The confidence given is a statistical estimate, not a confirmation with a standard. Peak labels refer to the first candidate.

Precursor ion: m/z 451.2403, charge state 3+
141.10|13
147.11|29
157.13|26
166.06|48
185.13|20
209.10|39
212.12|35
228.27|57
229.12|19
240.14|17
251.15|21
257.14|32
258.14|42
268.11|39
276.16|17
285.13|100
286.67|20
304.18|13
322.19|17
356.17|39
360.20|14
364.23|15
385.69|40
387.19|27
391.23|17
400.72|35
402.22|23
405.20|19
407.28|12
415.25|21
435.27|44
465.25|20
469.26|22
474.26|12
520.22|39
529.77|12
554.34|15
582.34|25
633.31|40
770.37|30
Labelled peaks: 147.11 -> y1 +K, 276.16 -> y2 +E, 405.20 -> y3 +E, 520.22 -> y4 +D, 633.31 -> y5 +L, 770.37 -> y6 +H, 385.69 -> y6(2+), 402.22 -> y10(3+), 285.13 -> b2 +FH, 356.17 -> b3 +A, 469.26 -> b4 +L, 582.34 -> b5 +I, 360.20 -> b6(2+) +H, 474.26 -> b8(2+) +LD, 258.14 -> y2-18, 387.19 -> y3-18, 529.77 -> b9-18(2+), 257.14 -> a2, 157.13 -> internal AL-28, 185.13 -> internal AL, 209.10 -> internal HA, 229.12 -> internal LD, 251.15 -> internal IH, 322.19 -> internal HAL, 364.23 -> internal LIH
Likeliest peptide: FHALIHLDEEK (almost certain)
Formula: C62H94N16O18 | Error: +4.3 ppm | Matched intensity: 64% | Backbone bonds with an ion: 10 of 10 | Neutral mass: 1350.699 Da | Specificity: one end was not made by the enzyme | Order taken from the database: none

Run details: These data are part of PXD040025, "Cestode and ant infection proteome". Species: Temnothorax nylanderi. Enzymatic digestion was performed using trypsin. Fragmentation: HCD; instrument: Q Exactive HF.